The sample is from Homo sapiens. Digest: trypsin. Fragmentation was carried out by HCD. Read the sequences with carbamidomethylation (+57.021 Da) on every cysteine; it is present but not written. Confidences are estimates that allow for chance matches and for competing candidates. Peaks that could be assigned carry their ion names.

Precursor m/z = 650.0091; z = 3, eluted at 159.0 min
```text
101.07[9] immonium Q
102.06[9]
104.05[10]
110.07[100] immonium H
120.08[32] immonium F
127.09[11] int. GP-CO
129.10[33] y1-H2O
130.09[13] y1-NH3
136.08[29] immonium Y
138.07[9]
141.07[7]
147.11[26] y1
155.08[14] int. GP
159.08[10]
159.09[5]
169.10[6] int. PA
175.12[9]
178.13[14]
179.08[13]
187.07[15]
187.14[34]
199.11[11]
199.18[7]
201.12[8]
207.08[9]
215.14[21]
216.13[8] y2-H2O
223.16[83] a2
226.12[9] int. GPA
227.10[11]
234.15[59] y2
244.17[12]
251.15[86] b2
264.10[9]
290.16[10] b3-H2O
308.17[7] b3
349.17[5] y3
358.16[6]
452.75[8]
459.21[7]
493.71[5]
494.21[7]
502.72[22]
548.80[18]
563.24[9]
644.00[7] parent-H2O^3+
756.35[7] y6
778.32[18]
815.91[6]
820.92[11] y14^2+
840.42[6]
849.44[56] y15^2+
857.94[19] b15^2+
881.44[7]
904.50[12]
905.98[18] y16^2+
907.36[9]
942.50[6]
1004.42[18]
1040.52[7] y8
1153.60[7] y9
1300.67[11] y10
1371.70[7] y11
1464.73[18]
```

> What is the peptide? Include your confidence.
- HLGPATAFLQRPYFDSK	99%

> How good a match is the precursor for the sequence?
Calculation gives m/z 650.0074, hence an error of +2.7 ppm.